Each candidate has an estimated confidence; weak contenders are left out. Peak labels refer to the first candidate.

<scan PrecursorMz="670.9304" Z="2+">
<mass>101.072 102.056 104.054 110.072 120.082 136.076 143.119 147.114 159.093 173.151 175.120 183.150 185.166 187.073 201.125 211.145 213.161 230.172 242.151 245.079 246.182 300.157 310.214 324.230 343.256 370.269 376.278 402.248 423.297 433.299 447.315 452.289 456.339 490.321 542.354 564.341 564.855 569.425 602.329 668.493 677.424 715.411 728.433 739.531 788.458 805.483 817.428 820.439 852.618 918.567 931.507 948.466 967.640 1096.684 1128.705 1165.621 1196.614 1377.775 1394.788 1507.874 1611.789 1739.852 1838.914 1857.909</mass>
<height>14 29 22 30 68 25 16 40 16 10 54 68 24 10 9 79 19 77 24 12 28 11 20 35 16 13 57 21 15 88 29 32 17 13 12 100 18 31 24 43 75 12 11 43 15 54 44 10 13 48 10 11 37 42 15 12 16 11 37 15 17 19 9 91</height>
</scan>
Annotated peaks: 376.28 is y1 +K(+229.16); 433.30 is y2 +G; 564.34 is y3 +M; 677.42 is y4 +L; 805.48 is y5 +Q; 918.57 is y6 +L; 1128.71 is y8 +PI; 564.86 is y8^2; 213.16 is b2 +VL; 310.21 is b3 +P; 423.30 is b4 +I; 788.46 is y5-NH3; 185.17 is a2; 324.23 is LPI internal; 452.29 is PILQ internal; 101.07 is imm(Q); 104.05 is imm(M); 230.17 is cleaved tag
Ranking:
#1 VLPILQLMGK(+229.16) (very strong)
Elemental formula: C60[13C]4H114N13[15N]O14S | Mass error: -0.1 ppm | Matched intensity: 38% | Cleavages seen: 8 of 9 | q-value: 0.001 | Protein: 2-hydroxy-3-oxopropionate reductase (H16_B0941, Q0K2P2) | Precursor neutral mass: 1339.846 Da

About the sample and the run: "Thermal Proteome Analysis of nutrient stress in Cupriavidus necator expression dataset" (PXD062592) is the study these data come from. The origin of the sample is Cupriavidus necator H16. Sample details: strain: H16; material: cells. The enzyme used for digestion was trypsin. Acquisition was done on Q Exactive. The peak lists were processed by MaxQuant, which moves fragments of known charge to their 1+ m/z.